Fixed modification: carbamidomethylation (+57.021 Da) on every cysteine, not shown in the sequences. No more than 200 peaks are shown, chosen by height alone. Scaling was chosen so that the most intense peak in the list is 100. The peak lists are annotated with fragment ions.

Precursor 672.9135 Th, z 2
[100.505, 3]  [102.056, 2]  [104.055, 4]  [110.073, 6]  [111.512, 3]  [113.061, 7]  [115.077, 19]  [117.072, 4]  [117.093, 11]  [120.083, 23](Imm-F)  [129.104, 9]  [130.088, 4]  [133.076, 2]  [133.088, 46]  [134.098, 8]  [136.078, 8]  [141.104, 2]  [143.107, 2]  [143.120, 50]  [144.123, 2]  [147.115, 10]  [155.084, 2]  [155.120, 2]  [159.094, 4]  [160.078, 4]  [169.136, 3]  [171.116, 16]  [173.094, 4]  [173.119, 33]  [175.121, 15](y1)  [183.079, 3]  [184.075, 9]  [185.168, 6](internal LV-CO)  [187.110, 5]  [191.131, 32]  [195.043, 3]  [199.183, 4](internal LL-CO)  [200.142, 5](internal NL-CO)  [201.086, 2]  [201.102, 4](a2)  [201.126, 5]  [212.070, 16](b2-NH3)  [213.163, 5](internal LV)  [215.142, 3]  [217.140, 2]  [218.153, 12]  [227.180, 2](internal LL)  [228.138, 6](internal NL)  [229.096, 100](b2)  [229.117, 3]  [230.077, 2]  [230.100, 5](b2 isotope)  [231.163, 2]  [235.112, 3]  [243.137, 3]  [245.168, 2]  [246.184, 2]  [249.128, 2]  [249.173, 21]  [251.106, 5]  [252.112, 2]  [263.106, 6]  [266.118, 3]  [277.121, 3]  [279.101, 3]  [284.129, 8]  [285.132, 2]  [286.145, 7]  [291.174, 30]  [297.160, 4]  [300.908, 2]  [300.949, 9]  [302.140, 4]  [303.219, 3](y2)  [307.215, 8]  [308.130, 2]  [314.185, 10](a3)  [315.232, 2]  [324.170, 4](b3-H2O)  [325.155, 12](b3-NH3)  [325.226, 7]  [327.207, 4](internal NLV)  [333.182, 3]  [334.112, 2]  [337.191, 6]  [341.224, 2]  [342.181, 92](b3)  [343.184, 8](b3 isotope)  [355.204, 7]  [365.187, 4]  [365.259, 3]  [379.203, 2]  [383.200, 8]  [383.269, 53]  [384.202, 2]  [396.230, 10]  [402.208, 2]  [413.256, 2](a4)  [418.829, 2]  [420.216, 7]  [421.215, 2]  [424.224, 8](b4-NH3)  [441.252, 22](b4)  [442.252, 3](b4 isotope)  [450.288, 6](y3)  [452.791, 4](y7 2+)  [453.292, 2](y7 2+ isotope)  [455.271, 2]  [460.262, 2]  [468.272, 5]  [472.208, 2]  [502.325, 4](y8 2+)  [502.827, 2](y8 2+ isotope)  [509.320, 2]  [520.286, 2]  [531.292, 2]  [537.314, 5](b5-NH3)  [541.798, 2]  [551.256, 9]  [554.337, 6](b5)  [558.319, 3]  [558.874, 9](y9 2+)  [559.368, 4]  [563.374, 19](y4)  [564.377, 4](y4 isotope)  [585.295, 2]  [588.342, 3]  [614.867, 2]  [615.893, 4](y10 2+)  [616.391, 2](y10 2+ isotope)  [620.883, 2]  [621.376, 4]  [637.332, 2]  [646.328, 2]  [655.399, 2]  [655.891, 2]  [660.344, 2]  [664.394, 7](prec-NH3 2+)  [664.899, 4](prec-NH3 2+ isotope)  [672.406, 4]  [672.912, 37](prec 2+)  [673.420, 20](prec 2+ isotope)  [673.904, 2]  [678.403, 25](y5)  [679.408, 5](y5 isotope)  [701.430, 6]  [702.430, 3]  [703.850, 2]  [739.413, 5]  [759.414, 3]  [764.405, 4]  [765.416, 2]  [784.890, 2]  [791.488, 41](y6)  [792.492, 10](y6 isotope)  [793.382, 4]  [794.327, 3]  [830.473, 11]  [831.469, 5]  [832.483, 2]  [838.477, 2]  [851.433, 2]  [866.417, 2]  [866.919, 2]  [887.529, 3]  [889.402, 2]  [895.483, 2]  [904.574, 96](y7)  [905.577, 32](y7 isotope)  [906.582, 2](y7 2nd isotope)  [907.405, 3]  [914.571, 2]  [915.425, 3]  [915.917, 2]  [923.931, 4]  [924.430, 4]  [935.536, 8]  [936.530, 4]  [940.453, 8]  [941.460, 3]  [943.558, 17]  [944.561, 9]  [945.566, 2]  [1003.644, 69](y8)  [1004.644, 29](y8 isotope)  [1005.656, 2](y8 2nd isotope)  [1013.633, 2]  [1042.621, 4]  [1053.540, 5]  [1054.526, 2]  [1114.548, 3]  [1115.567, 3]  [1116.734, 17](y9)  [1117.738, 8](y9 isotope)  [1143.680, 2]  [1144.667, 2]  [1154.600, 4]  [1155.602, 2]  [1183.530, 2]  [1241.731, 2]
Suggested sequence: NNLVLLDIFKR
P(correct): 99%
PTMs: none
Elemental formula: C62H105N17O16
Matched intensity: 50%
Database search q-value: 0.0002
Protein match: ATP-dependent helicase/nuclease subunit A (addA, A0AAW8RAB4)
Protein positions: 610-620
Observed mass: 1343.812 Da
Residues the ladder does not order: none
Further peaks fit a co-eluting peptide: EATVLELNDLVK, charge 2, m/z 672.38; its peaks: y1 147.115, y2 246.184, b3 302.140, y5 588.342, y6 701.430, y7 830.473, y8 943.558, y10 1143.680

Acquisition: Sample details: material: bacterial cells; medium: meat simulation medium; time: exponential growth phase. Protein digestion was performed with trypsin. Acquisition: HCD on Q Exactive HF-X.